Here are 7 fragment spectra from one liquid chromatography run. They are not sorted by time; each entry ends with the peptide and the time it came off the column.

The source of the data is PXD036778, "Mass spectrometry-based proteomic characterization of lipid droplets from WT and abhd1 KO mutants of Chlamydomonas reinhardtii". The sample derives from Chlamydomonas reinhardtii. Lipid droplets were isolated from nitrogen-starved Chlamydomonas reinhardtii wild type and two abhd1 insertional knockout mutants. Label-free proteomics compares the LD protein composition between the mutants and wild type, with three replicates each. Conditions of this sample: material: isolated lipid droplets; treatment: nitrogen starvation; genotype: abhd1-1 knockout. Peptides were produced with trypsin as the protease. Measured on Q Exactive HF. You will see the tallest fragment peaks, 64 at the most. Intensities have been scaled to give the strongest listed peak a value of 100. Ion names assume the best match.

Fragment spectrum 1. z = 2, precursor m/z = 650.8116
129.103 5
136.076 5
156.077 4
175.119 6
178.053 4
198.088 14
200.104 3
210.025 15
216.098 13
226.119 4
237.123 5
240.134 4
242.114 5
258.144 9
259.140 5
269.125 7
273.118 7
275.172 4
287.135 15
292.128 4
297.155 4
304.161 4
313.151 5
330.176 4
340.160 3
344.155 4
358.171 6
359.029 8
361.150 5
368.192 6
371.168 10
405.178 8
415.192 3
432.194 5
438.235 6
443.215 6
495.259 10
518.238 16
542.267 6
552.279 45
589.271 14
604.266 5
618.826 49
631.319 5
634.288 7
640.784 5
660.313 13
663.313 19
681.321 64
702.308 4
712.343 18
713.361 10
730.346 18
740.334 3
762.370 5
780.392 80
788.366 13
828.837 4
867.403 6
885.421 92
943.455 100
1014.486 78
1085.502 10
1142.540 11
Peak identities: 275.172 (y2), 438.235 (y3), 495.259 (y4), 552.279 (y5), 681.321 (y6), 780.392 (y7), 943.455 (y8), 1014.486 (y9), 1142.540 (y11), 216.098 (b3), 287.135 (b4), 358.171 (b5), 129.103 (y1-H2O), 258.144 (y2-NH3), 663.313 (y6-H2O), 762.370 (y7-H2O), 198.088 (b3-H2O), 269.125 (b4-H2O), 340.160 (b5-H2O), 788.366 (b9-H2O), 259.140 (a4), 330.176 (a5), 200.104 (GAA internal), 292.128 (YQ internal), 136.076 (immonium Y)
Candidate: ASGAAYVEGGYQK
Reliability: high
Recorded at 33.0 min

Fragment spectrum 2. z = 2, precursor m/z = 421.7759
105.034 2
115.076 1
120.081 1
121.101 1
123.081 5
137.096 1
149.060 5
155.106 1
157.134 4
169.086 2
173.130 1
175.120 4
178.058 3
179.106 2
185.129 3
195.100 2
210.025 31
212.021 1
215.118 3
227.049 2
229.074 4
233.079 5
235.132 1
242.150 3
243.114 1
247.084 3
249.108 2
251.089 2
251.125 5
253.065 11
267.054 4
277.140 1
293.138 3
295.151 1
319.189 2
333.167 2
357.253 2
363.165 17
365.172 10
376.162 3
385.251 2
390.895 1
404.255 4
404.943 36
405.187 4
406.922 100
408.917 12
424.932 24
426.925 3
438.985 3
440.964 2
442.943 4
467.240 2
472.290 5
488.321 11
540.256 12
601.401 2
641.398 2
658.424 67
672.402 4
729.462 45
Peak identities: 175.120 (y1), 488.321 (y4), 601.401 (y5), 658.424 (y6), 729.462 (y7), 185.129 (b2), 242.150 (b3), 641.398 (y6-NH3), 157.134 (a2)
Candidate: LAGLSLLR
Reliability: high
Recorded at 92.6 min

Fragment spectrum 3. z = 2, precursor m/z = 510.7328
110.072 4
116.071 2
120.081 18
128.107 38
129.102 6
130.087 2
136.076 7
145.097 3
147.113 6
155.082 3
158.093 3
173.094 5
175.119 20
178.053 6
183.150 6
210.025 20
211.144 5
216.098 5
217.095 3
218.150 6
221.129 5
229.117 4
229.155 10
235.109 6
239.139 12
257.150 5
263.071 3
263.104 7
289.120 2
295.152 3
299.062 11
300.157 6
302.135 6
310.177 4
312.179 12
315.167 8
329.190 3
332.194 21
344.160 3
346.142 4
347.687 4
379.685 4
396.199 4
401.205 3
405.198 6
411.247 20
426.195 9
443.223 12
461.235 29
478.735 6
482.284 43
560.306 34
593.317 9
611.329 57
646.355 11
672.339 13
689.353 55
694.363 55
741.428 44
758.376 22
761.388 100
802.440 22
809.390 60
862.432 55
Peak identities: 175.119 (y1), 312.179 (y2), 411.247 (y3), 482.284 (y4), 611.329 (y5), 379.685 (y6 2+), 263.104 (b2), 158.093 (y1-NH3), 295.152 (y2-NH3), 593.317 (y5-H2O), 694.363 (y6-CH4SO), 347.687 (y6-CH4SO 2+), 809.390 (y7-CH4SO), 346.142 (b3-CH4SO), 235.109 (a2), 478.735 (parent-CH4SO 2+), 300.157 (EAV internal), 110.072 (immonium H), 120.081 (immonium F)
Candidate: FDM(ox)EAVHR
Reliability: high
Recorded at 37.8 min

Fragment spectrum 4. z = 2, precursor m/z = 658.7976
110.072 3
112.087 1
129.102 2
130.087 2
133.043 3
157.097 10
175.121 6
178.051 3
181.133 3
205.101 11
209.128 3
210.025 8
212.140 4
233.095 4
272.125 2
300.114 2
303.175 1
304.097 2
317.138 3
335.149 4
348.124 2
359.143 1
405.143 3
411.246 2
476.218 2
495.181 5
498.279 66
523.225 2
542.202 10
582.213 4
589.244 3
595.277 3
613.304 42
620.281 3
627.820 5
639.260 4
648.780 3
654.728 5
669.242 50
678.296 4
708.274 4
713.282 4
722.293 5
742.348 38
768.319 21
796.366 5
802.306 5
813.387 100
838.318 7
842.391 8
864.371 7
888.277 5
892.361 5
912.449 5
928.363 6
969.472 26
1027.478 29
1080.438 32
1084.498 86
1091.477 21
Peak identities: 175.121 (y1), 411.246 (y3), 498.279 (y4), 613.304 (y5), 742.348 (y6), 813.387 (y7), 912.449 (y8), 969.472 (y9), 1084.498 (y10), 233.095 (b2), 348.124 (b3), 405.143 (b4), 796.366 (y7-NH3), 205.101 (a2), 129.102 (GV-CO internal), 157.097 (GV internal), 272.125 (DGV internal), 304.097 (MDG internal), 110.072 (immonium H), 112.087 (immonium R-NH3)
Candidate: TMDGVAEN(deam)SHVR
Reliability: high
Recorded at 25.3 min

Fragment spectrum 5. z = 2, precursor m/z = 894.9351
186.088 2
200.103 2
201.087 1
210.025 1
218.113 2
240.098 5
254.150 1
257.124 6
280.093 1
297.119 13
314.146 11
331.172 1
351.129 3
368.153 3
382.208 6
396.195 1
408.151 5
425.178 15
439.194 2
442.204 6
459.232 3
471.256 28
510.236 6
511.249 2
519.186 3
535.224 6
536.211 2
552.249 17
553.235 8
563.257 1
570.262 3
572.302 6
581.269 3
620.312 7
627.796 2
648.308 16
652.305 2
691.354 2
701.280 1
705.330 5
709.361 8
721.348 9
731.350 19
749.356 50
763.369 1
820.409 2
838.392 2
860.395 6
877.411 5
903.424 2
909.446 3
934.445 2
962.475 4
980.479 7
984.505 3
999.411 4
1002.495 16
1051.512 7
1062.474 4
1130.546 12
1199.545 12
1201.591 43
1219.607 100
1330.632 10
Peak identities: 218.113 (y2), 471.256 (y5), 572.302 (y6), 709.361 (y7), 909.446 (y9), 980.479 (y10), 1051.512 (y11), 1219.607 (y13), 186.088 (b2), 314.146 (b3), 442.204 (b4), 570.262 (b5), 200.103 (y2-H2O), 201.087 (y2-NH3), 691.354 (y7-H2O), 962.475 (y10-H2O), 1201.591 (y13-H2O), 1330.632 (y14-NH3), 297.119 (b3-NH3), 425.178 (b4-NH3), 552.249 (b5-H2O), 553.235 (b5-NH3), 934.445 (b10-NH3), 1199.545 (b12-H2O), 254.150 (PGV internal), 257.124 (QQ internal), 368.153 (EHT internal), 382.208 (PGVQ internal), 439.194 (AEHT internal), 511.249 (PAAAAE internal)
Candidate: QGQQQPAAAAEHTPGVQA
Reliability: high
Recorded at 33.8 min

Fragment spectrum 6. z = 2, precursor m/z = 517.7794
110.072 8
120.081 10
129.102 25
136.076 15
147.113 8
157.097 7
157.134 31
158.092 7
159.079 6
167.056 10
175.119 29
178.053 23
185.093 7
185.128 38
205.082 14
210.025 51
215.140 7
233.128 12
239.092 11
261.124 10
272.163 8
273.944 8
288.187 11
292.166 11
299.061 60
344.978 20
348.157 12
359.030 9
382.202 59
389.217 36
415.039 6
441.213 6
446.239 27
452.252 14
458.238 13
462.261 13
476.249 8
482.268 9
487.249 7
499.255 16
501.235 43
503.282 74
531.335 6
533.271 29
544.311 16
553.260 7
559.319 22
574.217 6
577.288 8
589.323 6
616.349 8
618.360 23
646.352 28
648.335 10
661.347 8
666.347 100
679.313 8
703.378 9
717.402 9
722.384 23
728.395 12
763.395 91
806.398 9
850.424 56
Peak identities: 205.082 (y2), 503.282 (y5), 666.347 (y6), 763.395 (y7), 382.202 (y7 2+), 850.424 (y8), 185.128 (b2), 272.163 (b3), 717.402 (b7), 648.335 (y6-H2O), 157.134 (a2), 348.157 (SPY internal), 389.217 (PYK internal), 446.239 (PYKG internal), 476.249 (SPYK internal), 616.349 (PYKGIG internal), 136.076 (immonium Y)
Candidate: LASPYKGIGE
Reliability: high
Recorded at 48.7 min

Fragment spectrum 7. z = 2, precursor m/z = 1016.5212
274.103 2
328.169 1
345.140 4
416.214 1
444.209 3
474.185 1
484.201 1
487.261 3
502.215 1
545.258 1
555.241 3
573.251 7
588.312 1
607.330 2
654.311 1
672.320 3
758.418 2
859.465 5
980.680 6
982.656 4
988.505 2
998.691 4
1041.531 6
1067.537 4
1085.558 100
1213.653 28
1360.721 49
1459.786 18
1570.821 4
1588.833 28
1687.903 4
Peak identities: 487.261 (y4), 588.312 (y5), 758.418 (y7), 859.465 (y8), 988.505 (y9), 1085.558 (y10), 1213.653 (y11), 607.330 (y11 2+), 1360.721 (y12), 1459.786 (y13), 1588.833 (y14), 1687.903 (y15), 274.103 (b3), 345.140 (b4), 444.209 (b5), 573.251 (b6), 672.320 (b7), 1570.821 (y14-H2O), 555.241 (b6-H2O), 654.311 (b7-H2O), 416.214 (a5), 545.258 (a6)
Candidate: ASDAVEVFKPETGLTPTNR
Reliability: high
Recorded at 76.6 min